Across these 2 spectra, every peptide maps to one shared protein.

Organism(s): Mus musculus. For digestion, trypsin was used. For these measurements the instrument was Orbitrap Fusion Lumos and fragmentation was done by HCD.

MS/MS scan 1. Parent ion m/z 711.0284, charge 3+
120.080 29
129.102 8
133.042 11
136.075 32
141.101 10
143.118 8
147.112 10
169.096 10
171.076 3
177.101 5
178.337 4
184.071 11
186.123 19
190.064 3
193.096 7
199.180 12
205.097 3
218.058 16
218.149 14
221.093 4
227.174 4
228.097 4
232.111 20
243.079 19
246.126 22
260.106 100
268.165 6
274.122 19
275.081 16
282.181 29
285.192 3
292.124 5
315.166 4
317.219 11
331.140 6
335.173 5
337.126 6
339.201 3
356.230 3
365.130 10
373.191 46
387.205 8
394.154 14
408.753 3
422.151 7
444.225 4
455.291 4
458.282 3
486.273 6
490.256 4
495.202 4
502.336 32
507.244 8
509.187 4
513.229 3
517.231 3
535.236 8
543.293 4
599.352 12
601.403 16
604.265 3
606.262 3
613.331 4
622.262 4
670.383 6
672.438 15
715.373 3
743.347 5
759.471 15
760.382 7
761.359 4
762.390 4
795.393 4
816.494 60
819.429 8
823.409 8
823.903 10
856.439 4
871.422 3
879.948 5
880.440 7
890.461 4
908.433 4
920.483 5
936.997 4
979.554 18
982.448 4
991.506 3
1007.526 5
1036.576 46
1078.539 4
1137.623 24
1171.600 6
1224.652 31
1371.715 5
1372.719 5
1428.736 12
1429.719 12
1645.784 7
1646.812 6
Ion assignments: y1 = 147.11, y2 = 218.15, y3 = 317.22, y4 = 502.34, y5 = 601.40, y6 = 672.44, y7 = 759.47, y8 = 816.49, y8²⁺ = 408.75, y9 = 979.55, y10 = 1036.58, y11 = 1137.62, y12 = 1224.65, y13 = 1371.72, y14 = 1428.74, y16 = 1645.78, y16²⁺ = 823.41, y17²⁺ = 879.95, b2 = 260.11, b3 = 373.19, b4 = 486.27, b5 = 543.29, y1-H2O = 129.10, y17-NH3²⁺ = 871.42, a2 = 232.11, a4 = 458.28, int(GF-CO) = 177.10, int(GC[Carbamidomethyl]-CO) = 190.06, int(GY-CO) = 193.10, int(LI-CO) = 199.18, int(GF) = 205.10, int(GC[Carbamidomethyl]) = 218.06, int(GY) = 221.09, int(LI) = 227.17, int(C[Carbamidomethyl]L-CO) = 246.13, int(C[Carbamidomethyl]L) = 274.12, int(GC[Carbamidomethyl]G) = 275.08, int(VK[Carbamidomethyl]) = 285.19, int(GSAV) = 315.17, int(IGC[Carbamidomethyl]) = 331.14, int(AVK[Carbamidomethyl]) = 356.23, int(C[Carbamidomethyl]LI) = 387.21, int(GC[Carbamidomethyl]GF) = 422.15, int(C[Carbamidomethyl]LIG) = 444.23, imm. F = 120.08, imm. C(cam) = 133.04, imm. Y = 136.08, y16²⁺ iso1 = 823.90, y13 iso1 = 1372.72
First choice: VC[Carbamidomethyl]LIGC[Carbamidomethyl]GFSTGYGSAVK[Carbamidomethyl]VAK
Reliability: 90%

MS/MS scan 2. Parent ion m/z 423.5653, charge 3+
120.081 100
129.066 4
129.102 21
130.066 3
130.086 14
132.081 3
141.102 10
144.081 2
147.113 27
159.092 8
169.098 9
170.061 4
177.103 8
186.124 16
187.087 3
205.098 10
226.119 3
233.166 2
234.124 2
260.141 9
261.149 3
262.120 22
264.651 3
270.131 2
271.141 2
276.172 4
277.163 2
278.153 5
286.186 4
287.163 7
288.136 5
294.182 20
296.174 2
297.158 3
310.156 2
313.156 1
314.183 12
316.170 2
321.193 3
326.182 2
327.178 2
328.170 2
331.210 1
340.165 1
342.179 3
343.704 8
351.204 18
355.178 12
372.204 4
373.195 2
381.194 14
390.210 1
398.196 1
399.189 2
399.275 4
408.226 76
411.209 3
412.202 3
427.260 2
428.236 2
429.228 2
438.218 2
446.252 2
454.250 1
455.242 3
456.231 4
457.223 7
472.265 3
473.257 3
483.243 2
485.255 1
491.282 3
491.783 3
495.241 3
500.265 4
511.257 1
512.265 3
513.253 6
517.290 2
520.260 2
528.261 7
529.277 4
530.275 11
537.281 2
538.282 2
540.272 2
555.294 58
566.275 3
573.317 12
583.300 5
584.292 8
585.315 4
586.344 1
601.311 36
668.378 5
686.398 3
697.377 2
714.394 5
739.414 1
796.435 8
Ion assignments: y1 = 147.11, y2 = 294.18, y3 = 351.20, y4 = 408.23, y5 = 555.29, y5²⁺ = 278.15, y6 = 668.38, y7 = 739.41, y8 = 796.44, y9²⁺ = 491.28, b2 = 288.14, b3 = 473.26, b4 = 530.28, b5 = 601.31, b6 = 714.39, y1-H2O = 129.10, y1-NH3 = 130.09, y2-H2O = 276.17, y6-NH3²⁺ = 326.18, y8-NH3²⁺ = 390.21, b3-H2O = 455.24, b3-NH3 = 456.23, b4-H2O = 512.27, b4-NH3 = 513.25, b5-H2O = 583.30, b5-NH3 = 584.29, b6-NH3 = 697.38, a2 = 260.14, a5 = 573.32, a6 = 686.40, int(GA) = 129.07, int(FG-CO) = 177.10, int(FG) = 205.10, int(FGG) = 262.12, int(K[Carbamidomethyl]GA) = 314.18, int(WK[Carbamidomethyl]) = 372.20, int(WK[Carbamidomethyl]G) = 429.23, int(WK[Carbamidomethyl]GA) = 500.27, imm. F = 120.08, imm. W = 159.09, y9²⁺ iso1 = 491.78
First choice: TWK[Carbamidomethyl]GAIFGGFK
Reliability: 90%

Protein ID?
Alcohol dehydrogenase 1 (Adh1, P00329).

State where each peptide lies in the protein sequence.
VCLIGCGFSTGYGSAVKVAK (170-189), TWKGAIFGGFK (314-324).

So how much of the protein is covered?
31 of 375 residues (8%).